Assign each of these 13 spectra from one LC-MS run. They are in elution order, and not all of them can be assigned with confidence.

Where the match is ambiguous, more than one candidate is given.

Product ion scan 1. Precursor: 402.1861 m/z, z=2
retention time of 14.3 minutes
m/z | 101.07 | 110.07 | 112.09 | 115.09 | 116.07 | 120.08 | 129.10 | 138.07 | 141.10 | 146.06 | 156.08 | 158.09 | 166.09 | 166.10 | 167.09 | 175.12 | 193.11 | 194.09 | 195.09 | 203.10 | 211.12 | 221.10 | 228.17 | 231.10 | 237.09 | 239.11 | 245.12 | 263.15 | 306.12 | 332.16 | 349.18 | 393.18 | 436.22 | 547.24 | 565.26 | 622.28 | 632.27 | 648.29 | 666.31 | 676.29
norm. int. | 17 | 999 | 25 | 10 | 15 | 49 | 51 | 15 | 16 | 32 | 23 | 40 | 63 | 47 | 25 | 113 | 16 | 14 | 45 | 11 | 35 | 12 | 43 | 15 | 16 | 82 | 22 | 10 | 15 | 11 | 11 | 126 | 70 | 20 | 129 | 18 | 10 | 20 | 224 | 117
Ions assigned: [(175.12, "y_1+"), (349.18, "y_3+"), (436.22, "y_4+"), (565.26, "y_5+"), (666.31, "y_6+"), (239.11, "b_2+"), (158.09, "y_1-NH3+"), (245.12, "y_2-NH3+"), (332.16, "y_3-NH3+"), (547.24, "y_5-H2O+"), (648.29, "y_6-H2O+"), (221.10, "b_2-H2O+"), (211.12, "a_2+"), (393.18, "prec-H2O++"), (203.10, "internal TE-CO"), (231.10, "internal TE"), (110.07, "Imm-H"), (112.09, "Imm-R-NH3")]
Peptide matches:
- HTESSSR | firm, 99%
PTMs: none
Formula: C30H50N12O14
Monoisotopic mass: 802.3569 Da
Precursor error: +0.9 ppm
Explained intensity: 75%
Neutral mass: 802.358 Da

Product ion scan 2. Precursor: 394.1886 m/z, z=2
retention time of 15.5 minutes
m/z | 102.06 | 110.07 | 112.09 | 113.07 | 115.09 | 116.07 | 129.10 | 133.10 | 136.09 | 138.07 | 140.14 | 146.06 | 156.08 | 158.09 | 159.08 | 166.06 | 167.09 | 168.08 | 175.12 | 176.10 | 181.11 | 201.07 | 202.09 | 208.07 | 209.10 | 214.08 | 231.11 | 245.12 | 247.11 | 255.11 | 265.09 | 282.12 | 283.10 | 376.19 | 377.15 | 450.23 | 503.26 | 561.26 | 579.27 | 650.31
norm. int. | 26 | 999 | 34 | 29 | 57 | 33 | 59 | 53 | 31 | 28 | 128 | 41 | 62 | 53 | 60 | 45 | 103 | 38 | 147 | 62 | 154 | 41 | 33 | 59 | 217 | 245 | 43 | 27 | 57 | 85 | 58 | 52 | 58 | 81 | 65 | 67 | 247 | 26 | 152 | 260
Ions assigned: [(175.12, "y_1+"), (450.23, "y_4+"), (579.27, "y_5+"), (650.31, "y_6+"), (209.10, "b_2+"), (158.09, "y_1-NH3+"), (245.12, "y_2-NH3+"), (561.26, "y_5-H2O+"), (181.11, "a_2+"), (102.06, "Imm-E"), (110.07, "Imm-H"), (112.09, "Imm-R-NH3")]
Peptide matches:
- HAETSSR | firm, 98%
PTMs: none
Formula: C30H50N12O13
Monoisotopic mass: 786.3620 Da
Precursor error: +0.8 ppm
Explained intensity: 53%
Neutral mass: 786.363 Da

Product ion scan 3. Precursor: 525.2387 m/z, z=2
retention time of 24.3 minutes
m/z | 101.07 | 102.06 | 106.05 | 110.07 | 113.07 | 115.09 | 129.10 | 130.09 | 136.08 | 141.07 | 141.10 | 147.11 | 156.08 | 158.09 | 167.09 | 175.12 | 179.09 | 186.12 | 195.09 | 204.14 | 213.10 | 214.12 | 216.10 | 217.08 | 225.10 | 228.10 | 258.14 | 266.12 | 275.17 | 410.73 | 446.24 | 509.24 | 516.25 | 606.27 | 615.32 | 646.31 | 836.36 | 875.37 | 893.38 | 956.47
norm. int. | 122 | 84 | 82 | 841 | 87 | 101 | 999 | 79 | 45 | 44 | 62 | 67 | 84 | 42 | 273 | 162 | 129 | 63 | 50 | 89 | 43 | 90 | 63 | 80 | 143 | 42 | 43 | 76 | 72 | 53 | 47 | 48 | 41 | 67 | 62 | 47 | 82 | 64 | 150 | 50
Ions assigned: no ion series assigned
Peptide matches: no confident match
Neutral mass: 1048.463 Da

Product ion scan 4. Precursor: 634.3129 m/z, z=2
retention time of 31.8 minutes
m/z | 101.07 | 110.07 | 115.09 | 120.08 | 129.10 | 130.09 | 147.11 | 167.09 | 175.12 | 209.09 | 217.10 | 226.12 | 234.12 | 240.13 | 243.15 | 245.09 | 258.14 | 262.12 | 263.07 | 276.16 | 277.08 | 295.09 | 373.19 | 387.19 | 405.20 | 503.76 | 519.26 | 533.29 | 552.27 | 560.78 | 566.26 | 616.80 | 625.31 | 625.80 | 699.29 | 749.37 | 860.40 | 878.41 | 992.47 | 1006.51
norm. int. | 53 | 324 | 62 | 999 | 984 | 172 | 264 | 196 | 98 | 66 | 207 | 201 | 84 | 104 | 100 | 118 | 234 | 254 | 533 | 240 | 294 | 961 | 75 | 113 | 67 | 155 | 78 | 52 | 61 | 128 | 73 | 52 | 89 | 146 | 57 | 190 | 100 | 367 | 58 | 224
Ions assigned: [(147.11, "y_1+"), (276.16, "y_2+"), (405.20, "y_3+"), (533.29, "y_4+"), (749.37, "y_6+"), (878.41, "y_7+"), (1006.51, "y_8+"), (503.76, "y_8++"), (560.78, "y_9++"), (262.12, "b_2+"), (519.26, "b_4+"), (992.47, "b_8+"), (129.10, "y_1-H2O+"), (130.09, "y_1-NH3+"), (258.14, "y_2-H2O+"), (387.19, "y_3-H2O+"), (860.40, "y_7-H2O+"), (552.27, "y_9-NH3++"), (245.09, "b_2-NH3+"), (373.19, "b_3-NH3+"), (234.12, "a_2+"), (625.31, "prec-H2O++"), (625.80, "prec-NH3++"), (243.15, "internal NK"), (120.08, "Imm-F")]
Peptide matches:
- FNKEDTKEEK | firm, 99%
PTMs: none
Formula: C54H86N14O21
Monoisotopic mass: 1266.6092 Da
Precursor error: +1.6 ppm
Explained intensity: 62%
Neutral mass: 1266.611 Da

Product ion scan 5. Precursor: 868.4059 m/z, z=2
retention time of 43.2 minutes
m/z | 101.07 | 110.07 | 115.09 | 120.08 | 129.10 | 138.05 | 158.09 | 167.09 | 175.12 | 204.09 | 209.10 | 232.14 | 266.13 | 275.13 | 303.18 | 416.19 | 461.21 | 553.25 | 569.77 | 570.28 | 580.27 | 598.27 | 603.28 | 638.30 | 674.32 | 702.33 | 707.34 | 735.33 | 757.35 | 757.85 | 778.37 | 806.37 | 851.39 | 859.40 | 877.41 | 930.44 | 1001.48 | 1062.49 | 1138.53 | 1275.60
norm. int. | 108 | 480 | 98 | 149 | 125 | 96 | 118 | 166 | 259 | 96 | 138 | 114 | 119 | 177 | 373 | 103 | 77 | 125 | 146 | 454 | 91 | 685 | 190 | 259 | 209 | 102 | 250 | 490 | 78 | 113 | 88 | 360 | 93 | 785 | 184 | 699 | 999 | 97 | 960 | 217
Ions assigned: [(175.12, "y_1+"), (232.14, "y_2+"), (303.18, "y_3+"), (603.28, "y_6+"), (674.32, "y_7+"), (859.40, "y_9+"), (930.44, "y_10+"), (1001.48, "y_11+"), (1138.53, "y_12+"), (569.77, "y_12++"), (1275.60, "y_13+"), (638.30, "y_13++"), (702.33, "y_15++"), (461.21, "b_5+"), (598.27, "b_6+"), (735.33, "b_7+"), (806.37, "b_8+"), (877.41, "b_9+"), (1062.49, "b_11+"), (158.09, "y_1-NH3+"), (757.35, "y_16-H2O++"), (757.85, "y_16-NH3++"), (580.27, "b_6-H2O+"), (570.28, "a_6+"), (707.34, "a_7+"), (778.37, "a_8+"), (209.10, "internal AH"), (266.13, "internal GAH"), (275.13, "internal HH"), (101.07, "Imm-Q"), (110.07, "Imm-H"), (120.08, "Imm-F")]
Peptide matches:
- FGQGAHHAAGQAGNEAGR | firm, 99%
PTMs: none
Formula: C71H106N28O24
Monoisotopic mass: 1734.7935 Da
Precursor error: +2.2 ppm
Explained intensity: 91%
Neutral mass: 1734.797 Da

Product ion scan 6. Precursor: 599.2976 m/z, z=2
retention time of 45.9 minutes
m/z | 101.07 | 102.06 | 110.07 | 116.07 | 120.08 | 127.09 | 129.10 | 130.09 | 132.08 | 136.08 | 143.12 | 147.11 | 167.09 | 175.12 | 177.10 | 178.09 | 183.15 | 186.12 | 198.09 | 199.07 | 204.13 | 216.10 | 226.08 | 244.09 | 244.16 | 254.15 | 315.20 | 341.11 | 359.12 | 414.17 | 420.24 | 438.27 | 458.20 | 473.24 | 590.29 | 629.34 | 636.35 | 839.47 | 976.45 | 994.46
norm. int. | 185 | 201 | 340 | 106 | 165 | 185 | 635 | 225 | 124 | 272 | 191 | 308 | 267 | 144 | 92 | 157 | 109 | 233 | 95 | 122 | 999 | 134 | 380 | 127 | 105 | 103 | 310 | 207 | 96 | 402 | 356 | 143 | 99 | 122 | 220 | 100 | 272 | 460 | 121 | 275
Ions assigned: [(147.11, "y_1+"), (204.13, "y_2+"), (473.24, "y_5+"), (629.34, "y_6+"), (839.47, "y_8+"), (420.24, "y_8++"), (244.09, "b_2+"), (359.12, "b_3+"), (994.46, "b_9+"), (129.10, "y_1-H2O+"), (130.09, "y_1-NH3+"), (186.12, "y_2-H2O+"), (226.08, "b_2-H2O+"), (341.11, "b_3-H2O+"), (976.45, "b_9-H2O+"), (102.06, "a_1+"), (216.10, "a_2+"), (590.29, "prec-H2O++"), (636.35, "internal PIRGPD")]
Peptide matches:
- ENDPIRGPDGK | firm, 99%
PTMs: none
Formula: C49H80N16O19
Monoisotopic mass: 1196.5786 Da
Precursor error: +1.7 ppm
Explained intensity: 60%
Neutral mass: 1196.581 Da

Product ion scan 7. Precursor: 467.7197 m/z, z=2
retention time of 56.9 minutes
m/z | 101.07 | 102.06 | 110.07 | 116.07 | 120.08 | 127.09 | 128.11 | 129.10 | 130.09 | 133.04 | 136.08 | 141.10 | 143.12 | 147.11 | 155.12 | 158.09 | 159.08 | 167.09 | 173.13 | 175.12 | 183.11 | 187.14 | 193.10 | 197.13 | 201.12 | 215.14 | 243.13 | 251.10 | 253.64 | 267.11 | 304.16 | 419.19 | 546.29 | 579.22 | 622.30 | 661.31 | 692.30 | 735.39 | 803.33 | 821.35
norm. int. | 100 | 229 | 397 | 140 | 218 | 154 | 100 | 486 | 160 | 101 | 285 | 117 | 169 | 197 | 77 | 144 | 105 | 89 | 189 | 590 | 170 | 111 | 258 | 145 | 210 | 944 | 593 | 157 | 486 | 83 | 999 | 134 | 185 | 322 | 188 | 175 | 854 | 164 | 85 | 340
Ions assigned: [(175.12, "y_1+"), (304.16, "y_2+"), (419.19, "y_3+"), (579.22, "y_4+"), (692.30, "y_5+"), (821.35, "y_6+"), (243.13, "b_2+"), (158.09, "y_1-NH3+"), (803.33, "y_6-H2O+"), (215.14, "a_2+"), (102.06, "Imm-E"), (133.04, "Imm-C(cam)")]
Peptide matches:
- LELC(+57.02)DER | good, 95%
PTMs: carbamidomethylation on C4
Formula: C37H63N11O15S
Monoisotopic mass: 933.4226 Da
Precursor error: +2.4 ppm
Explained intensity: 50%
Neutral mass: 933.425 Da

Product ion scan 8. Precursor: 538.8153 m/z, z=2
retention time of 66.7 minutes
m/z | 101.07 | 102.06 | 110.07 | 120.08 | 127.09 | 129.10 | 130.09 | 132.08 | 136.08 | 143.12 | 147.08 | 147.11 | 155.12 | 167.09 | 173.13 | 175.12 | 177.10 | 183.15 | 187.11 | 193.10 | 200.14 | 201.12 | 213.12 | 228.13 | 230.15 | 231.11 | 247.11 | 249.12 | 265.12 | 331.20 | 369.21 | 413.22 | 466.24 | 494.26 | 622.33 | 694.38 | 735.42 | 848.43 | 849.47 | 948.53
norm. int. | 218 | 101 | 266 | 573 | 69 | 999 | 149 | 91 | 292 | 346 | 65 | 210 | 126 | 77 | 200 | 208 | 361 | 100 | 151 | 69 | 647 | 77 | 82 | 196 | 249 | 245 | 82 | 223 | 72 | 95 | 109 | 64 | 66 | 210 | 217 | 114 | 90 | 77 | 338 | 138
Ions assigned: [(175.12, "y_1+"), (466.24, "y_4+"), (622.33, "y_6+"), (735.42, "y_7+"), (849.47, "y_8+"), (948.53, "y_9+"), (136.08, "Imm-Y")]
Peptide matches:
- KVNLGVGAYR | firm, 98%
PTMs: none
Formula: C48H81N15O13
Monoisotopic mass: 1075.6138 Da
Precursor error: +2.1 ppm
Explained intensity: 17%
Neutral mass: 1075.616 Da

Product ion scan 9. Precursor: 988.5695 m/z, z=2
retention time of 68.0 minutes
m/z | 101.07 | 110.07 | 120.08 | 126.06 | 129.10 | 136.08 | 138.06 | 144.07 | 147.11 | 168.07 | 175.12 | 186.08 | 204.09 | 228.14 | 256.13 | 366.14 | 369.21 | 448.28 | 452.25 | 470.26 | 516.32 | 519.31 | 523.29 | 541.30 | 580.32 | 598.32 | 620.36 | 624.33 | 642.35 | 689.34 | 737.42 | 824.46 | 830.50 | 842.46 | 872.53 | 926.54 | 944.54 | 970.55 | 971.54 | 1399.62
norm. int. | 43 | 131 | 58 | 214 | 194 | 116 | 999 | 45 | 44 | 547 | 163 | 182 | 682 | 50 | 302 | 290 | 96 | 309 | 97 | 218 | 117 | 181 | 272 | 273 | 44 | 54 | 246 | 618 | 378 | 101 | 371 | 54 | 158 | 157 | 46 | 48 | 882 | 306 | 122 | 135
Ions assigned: no ion series assigned
Peptide matches: unidentified
Neutral mass: 1975.124 Da

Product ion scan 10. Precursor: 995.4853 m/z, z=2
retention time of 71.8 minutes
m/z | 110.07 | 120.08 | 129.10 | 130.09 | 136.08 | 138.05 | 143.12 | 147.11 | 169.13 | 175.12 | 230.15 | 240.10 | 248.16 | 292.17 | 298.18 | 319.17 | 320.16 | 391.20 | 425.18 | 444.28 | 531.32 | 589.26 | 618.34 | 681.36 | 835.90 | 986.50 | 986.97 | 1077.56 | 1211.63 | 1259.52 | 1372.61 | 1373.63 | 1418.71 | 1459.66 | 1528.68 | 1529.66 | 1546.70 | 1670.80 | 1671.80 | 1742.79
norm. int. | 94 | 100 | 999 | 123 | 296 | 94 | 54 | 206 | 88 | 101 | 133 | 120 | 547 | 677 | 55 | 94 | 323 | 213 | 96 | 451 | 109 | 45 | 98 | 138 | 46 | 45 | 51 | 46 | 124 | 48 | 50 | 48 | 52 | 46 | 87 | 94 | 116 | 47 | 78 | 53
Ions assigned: no ion series assigned
Peptide matches: no peptide assigned
Neutral mass: 1988.956 Da

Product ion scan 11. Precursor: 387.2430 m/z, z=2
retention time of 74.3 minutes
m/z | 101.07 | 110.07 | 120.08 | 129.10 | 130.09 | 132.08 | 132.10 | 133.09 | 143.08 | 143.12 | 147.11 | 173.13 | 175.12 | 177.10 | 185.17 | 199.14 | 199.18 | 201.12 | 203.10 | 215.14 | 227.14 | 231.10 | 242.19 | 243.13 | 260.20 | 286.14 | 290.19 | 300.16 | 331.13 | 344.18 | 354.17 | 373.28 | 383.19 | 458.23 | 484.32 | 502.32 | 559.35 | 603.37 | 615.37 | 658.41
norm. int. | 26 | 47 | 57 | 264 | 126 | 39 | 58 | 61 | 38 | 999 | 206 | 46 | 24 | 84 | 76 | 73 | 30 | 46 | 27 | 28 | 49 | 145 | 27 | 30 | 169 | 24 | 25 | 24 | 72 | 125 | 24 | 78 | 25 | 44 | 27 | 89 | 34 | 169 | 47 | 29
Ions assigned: [(147.11, "y_1+"), (260.20, "y_2+"), (231.10, "b_2+"), (344.18, "b_3+"), (129.10, "y_1-H2O+"), (130.09, "y_1-NH3+"), (242.19, "y_2-H2O+"), (203.10, "a_2+")]
Peptide matches:
- TELLGLK | speculative, 35%
- EISAILK | speculative, 25%
Neutral mass: 772.471 Da

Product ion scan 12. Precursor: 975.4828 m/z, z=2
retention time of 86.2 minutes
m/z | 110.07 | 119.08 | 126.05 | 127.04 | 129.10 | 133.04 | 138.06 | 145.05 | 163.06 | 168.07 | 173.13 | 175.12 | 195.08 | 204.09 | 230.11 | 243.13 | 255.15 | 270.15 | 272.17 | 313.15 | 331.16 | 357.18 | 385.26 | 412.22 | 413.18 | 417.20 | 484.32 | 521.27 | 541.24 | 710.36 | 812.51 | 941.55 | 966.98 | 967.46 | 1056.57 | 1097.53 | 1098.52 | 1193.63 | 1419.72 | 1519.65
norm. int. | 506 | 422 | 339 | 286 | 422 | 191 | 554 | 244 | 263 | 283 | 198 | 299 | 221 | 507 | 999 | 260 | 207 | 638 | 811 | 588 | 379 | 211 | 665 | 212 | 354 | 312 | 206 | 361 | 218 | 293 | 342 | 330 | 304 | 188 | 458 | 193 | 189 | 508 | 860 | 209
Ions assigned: [(175.12, "y_1+"), (272.17, "y_2+"), (385.26, "y_3+"), (484.32, "y_4+"), (812.51, "y_8+"), (941.55, "y_9+"), (1056.57, "y_10+"), (1193.63, "y_11+"), (1419.72, "y_13+"), (710.36, "y_13++"), (417.20, "b_4+"), (255.15, "y_2-NH3+"), (270.15, "b_3-H2O+"), (966.98, "prec-NH3++"), (243.13, "internal LE"), (357.18, "internal LEN"), (110.07, "Imm-H")]
Peptide matches:
- SSLENPEHDESGALVLPR | firm, 99%
PTMs: none
Formula: C82H132N24O31
Monoisotopic mass: 1948.9490 Da
Precursor error: +1.0 ppm
Explained intensity: 48%
Neutral mass: 1948.951 Da

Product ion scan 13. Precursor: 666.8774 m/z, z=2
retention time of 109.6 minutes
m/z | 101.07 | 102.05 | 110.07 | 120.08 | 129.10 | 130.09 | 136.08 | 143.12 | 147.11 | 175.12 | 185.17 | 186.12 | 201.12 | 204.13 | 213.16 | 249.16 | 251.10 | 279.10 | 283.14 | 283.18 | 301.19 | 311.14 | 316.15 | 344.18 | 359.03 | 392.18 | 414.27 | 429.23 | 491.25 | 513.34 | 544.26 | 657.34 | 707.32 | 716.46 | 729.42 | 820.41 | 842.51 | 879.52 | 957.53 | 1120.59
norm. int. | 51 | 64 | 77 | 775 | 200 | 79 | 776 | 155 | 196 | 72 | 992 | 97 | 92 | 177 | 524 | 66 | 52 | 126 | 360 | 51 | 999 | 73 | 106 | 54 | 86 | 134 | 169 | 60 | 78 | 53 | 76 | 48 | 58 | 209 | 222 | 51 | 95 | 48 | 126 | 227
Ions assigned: [(147.11, "y_1+"), (204.13, "y_2+"), (301.19, "y_3+"), (414.27, "y_4+"), (513.34, "y_5+"), (729.42, "y_7+"), (842.51, "y_8+"), (957.53, "y_9+"), (1120.59, "y_10+"), (213.16, "b_2+"), (491.25, "b_4+"), (820.41, "b_7+"), (129.10, "y_1-H2O+"), (130.09, "y_1-NH3+"), (186.12, "y_2-H2O+"), (283.18, "y_3-H2O+"), (185.17, "a_2+"), (201.12, "internal IS"), (251.10, "internal YD-CO"), (279.10, "internal YD"), (316.15, "internal DIS"), (392.18, "internal LYD"), (429.23, "internal ISEV"), (102.05, "Imm-E"), (136.08, "Imm-Y")]
Peptide matches:
- VLYDISEVLPGK | firm, 99%
PTMs: none
Formula: C62H101N13O19
Monoisotopic mass: 1331.7337 Da
Precursor error: +4.9 ppm
Explained intensity: 72%
Neutral mass: 1331.740 Da

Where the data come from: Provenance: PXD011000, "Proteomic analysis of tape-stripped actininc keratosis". The analysed material came from Homo sapiens. Conditions of this sample: material: skin stratum corneum (tape strip); clinical group: actinic keratosis lesion. Enzyme: trypsin. Which instrument and fragmentation? Q Exactive and HCD.